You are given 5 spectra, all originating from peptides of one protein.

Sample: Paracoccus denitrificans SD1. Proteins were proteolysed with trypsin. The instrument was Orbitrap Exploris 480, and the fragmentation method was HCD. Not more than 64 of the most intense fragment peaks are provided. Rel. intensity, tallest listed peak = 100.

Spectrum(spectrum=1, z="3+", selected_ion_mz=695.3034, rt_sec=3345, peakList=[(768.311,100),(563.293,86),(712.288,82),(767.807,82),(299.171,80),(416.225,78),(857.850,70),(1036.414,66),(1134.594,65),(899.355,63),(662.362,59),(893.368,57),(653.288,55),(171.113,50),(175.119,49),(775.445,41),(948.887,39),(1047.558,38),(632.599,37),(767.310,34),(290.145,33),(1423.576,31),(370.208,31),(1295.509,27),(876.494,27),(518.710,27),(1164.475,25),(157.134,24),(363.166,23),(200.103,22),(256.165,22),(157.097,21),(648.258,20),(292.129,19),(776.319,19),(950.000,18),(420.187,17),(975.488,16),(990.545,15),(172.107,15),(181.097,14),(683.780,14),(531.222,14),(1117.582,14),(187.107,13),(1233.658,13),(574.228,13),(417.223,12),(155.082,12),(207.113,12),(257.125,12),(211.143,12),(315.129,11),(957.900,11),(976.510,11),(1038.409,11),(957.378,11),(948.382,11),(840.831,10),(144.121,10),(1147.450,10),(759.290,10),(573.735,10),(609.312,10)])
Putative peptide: GIQAYQGAMQHMDSFEDR [confident]
Matched peaks:
  768.311 y6+
  712.288 y12++
  767.807 y13-NH3++
  299.171 b3+
  857.850 y14++
  1036.414 y8+
  899.355 y7+
  893.368 y15++
  653.288 y5+
  171.113 b2+
  175.119 y1+
  948.887 y16-NH3++
  767.310 y13-H2O++
  290.145 y2+
  1423.576 y12+
  370.208 b4+
  1295.509 y10+
  518.710 y8++
  1164.475 y9+
  363.166 internal-QAY
  200.103 internal-QA
  648.258 y10++
  292.129 internal-YQ
  776.319 y13++
  420.187 internal-AYQG
  172.107 internal-QA-CO
  683.780 y11++
  574.228 y9-NH3++
  257.125 internal-QGA
  1147.450 y9-NH3+
  573.735 y9-H2O++
Likely interfering peptide: GVVSGNTLVFPSGR (2+), giving b2+ 157.097, b3+ 256.165, y4+ 416.225, y5+ 563.293, y6+ 662.362, y7+ 775.445, y8+ 876.494, y10+ 1047.558, y11+ 1134.594, y12+ 1233.658

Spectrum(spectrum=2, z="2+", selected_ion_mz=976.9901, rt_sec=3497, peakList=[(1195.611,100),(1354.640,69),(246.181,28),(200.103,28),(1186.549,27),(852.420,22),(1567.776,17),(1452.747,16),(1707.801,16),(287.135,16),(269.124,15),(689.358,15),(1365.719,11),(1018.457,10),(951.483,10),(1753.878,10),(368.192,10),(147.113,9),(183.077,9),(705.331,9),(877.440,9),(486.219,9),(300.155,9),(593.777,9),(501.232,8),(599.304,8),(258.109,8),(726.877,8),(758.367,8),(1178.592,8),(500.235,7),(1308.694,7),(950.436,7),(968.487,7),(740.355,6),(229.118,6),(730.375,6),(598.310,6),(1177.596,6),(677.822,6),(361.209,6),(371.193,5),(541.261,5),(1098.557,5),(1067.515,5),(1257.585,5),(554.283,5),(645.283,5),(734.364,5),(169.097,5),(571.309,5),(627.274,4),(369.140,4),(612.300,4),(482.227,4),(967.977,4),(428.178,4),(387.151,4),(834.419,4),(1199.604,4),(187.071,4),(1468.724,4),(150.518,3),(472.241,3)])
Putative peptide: AQSVDSGLPFVYGRDDVK [confident]
Matched peaks:
  1195.611 y10+
  246.181 y2+
  200.103 b2+
  852.420 y7+
  1567.776 y14+
  1452.747 y13+
  1707.801 b16+
  287.135 b3+
  269.124 b3-H2O+
  689.358 y6+
  1365.719 y12+
  951.483 y8+
  1753.878 y16+
  368.192 b4-H2O+
  147.113 y1+
  183.077 b2-NH3+
  877.440 y16++
  501.232 b5+
  726.877 y13++
  758.367 b8+
  1178.592 y10-NH3+
  1308.694 y11+
  740.355 b8-H2O+
  730.375 b14-H2O++
  598.310 y10++
  1177.596 y10-H2O+
  361.209 y3+
  1098.557 y9+
  645.283 b7+
  627.274 b7-H2O+
  967.977 precursor-H2O++
Likely interfering peptide: VEAGELPAPAPTDAWASDR (2+), giving b2+ 229.118, b3+ 300.155, b5+ 486.219, b6+ 599.304, y6+ 705.331, y9+ 1018.457, y11+ 1186.549, y12+ 1257.585, y13+ 1354.640

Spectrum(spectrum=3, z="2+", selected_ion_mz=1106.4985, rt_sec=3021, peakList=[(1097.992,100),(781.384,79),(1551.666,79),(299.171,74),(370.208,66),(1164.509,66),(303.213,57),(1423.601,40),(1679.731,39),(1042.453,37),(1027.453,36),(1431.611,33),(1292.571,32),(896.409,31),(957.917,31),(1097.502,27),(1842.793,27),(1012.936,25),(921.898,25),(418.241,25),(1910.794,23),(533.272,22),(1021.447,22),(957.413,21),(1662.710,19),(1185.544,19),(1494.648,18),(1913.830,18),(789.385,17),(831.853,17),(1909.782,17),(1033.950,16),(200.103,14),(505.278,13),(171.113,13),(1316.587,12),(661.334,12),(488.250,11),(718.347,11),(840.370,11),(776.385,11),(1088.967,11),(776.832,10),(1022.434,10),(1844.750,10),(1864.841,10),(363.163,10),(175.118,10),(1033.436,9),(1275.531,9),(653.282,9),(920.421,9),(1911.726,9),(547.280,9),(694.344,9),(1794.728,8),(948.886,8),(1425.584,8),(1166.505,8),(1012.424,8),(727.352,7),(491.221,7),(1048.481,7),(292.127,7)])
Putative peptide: GIQAYQGAMQHMDSFEDRK [confident]
Matched peaks:
  1097.992 precursor-NH3++
  781.384 y6+
  1551.666 y13+
  299.171 b3+
  370.208 b4+
  1164.509 y9+
  303.213 y2+
  1423.601 y11+
  1679.731 y14+
  1027.453 y8+
  1431.611 b13+
  1292.571 y10+
  896.409 y7+
  957.917 y16++ iso1
  1097.502 precursor-H2O++
  1842.793 y15+
  1012.936 y17-NH3++
  921.898 y15++
  418.241 y3+
  1910.794 b17+ iso1
  533.272 b5+
  1021.447 y17++
  957.413 y16++
  1662.710 y14-NH3+
  1185.544 b11+
  1494.648 y12+
  1913.830 y16+
  789.385 b8+
  831.853 y14-NH3++
  1909.782 b17+
  200.103 internal-QA
  505.278 a5+
  171.113 b2+
  1316.587 b12+
  661.334 b6+
  718.347 b7+
  840.370 y14++
  363.163 internal-QAY
  1033.436 b18++
  1275.531 y10-NH3+
  920.421 b9+
  547.280 y4+
  694.344 y5+
  1794.728 b16+
  1012.424 y17-H2O++
  491.221 internal-QAYQ
  1048.481 b10+
  292.127 internal-YQ

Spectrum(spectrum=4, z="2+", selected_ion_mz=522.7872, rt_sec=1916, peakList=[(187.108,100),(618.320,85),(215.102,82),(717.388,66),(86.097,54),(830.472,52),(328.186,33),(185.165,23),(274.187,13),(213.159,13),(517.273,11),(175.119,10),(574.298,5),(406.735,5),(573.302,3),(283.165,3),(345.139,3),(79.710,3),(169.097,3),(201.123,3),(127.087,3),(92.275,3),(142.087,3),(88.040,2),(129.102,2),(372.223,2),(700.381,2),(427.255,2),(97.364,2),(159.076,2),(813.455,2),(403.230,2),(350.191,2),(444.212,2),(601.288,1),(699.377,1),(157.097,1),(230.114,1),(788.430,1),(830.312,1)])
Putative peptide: DVLVTNEVR [confident]
Matched peaks:
  187.108 a2+
  618.320 y5+
  215.102 b2+
  717.388 y6+
  86.097 imm(L/I)
  830.472 y7+
  328.186 b3+
  185.165 internal-VL-CO
  274.187 y2+
  213.159 internal-VL
  517.273 y4+
  175.119 y1+
  406.735 y7-H2O++
  345.139 internal-TNE
  201.123 internal-VT
  88.040 a1+
  427.255 b4+
  403.230 y3+
  350.191 y6-H2O++
  444.212 internal-VTNE
  601.288 y5-NH3+
  699.377 y6-H2O+

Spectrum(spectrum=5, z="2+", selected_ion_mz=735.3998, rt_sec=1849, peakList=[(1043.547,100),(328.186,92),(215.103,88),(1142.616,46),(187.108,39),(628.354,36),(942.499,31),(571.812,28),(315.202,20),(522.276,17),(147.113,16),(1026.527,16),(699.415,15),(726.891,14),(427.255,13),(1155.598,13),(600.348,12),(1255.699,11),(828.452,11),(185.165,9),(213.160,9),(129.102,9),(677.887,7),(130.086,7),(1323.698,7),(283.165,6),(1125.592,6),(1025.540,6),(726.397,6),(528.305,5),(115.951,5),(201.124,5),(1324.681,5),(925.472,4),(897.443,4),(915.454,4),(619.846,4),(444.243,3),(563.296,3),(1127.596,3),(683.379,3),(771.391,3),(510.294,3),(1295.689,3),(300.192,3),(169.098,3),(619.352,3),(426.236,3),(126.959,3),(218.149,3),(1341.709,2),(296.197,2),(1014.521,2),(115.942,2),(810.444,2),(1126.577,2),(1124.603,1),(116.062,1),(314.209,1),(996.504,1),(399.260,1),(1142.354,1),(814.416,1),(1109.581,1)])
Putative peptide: DVLVTNEVREPAK [confident]
Matched peaks:
  1043.547 y9+
  328.186 b3+
  215.103 b2+
  1142.616 y10+
  187.108 a2+
  628.354 y11++
  942.499 y8+
  571.812 y10++
  315.202 y3+
  522.276 y9++
  147.113 y1+
  1026.527 y9-NH3+
  699.415 y6+
  726.891 precursor-NH3++
  427.255 b4+
  1155.598 b10+
  600.348 y5+
  1255.699 y11+
  828.452 y7+
  185.165 internal-VL-CO
  213.160 internal-VL
  129.102 y1-H2O+
  677.887 y12++
  130.086 y1-NH3+
  1323.698 b12+
  1125.592 y10-NH3+
  1025.540 y9-H2O+
  726.397 precursor-H2O++
  528.305 b5+
  201.124 y2-NH3+
  925.472 y8-NH3+
  619.846 y11-NH3++
  444.243 y4+
  563.296 y10-NH3++
  771.391 b7+
  510.294 b5-H2O+
  1295.689 a12+
  300.192 a3+
  169.098 internal-PA
  619.352 y11-H2O++
  426.236 y4-H2O+
  218.149 y2+
  296.197 internal-LVT-H2O
  810.444 y7-H2O+
  1124.603 y10-H2O+
  314.209 internal-LVT
  399.260 a4+

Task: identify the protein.
3-hydroxy-D-aspartate aldolase (bhcC, A1B8Z1).

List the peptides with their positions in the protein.
DVLVTNEVR (100-108), DVLVTNEVREPAK (100-112), GIQAYQGAMQHMDSFEDR (188-205), GIQAYQGAMQHMDSFEDRK (188-206), AQSVDSGLPFVYGRDDVK (308-325).

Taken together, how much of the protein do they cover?
That is 50 of 387 residues, so 13%.